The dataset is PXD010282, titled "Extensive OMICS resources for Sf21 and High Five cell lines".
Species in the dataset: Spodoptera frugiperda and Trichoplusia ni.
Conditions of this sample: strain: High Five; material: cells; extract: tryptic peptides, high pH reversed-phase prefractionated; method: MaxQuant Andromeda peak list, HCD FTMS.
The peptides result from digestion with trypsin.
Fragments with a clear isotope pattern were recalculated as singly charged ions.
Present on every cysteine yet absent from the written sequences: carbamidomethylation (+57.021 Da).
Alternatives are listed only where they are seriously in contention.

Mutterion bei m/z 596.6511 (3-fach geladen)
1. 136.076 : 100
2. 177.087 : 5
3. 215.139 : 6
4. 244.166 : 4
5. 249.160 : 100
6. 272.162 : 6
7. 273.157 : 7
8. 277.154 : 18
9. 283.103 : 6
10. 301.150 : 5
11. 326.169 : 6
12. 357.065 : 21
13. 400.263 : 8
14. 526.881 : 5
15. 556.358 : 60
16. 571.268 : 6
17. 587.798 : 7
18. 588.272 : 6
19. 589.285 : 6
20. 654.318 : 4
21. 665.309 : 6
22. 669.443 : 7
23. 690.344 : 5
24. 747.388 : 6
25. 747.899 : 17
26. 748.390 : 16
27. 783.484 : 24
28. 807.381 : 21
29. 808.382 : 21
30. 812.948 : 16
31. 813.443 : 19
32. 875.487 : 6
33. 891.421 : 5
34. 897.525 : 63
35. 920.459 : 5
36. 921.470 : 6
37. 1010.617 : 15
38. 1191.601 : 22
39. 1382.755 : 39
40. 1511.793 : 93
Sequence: YLEGNSNINNLGVRPK
Certainty: 0.99
Not ruled out: none
Theoretical neutral mass: 1786.9326 Da; Error: -0.6 ppm; Explained intensity: 74%; Backbone bonds with an ion: 10 of 15; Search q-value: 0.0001; Precursor neutral mass: 1786.931 Da; Order not fixed by the main ion series: G4-N7, G12-V13, P15-K16
Labelled peaks: {"249.16": "a2", "136.08": "immonium Y", "1511.79": "y14", "897.53": "y8", "556.36": "y5", "1382.76": "y13", "783.48": "y7", "813.44": "y15++ 13C", "277.15": "b2", "747.90": "y14-NH3++", "812.95": "y15++", "1010.62": "y9", "400.26": "y3", "669.44": "y6", "747.39": "y14-H2O++", "891.42": "b8", "244.17": "y2"}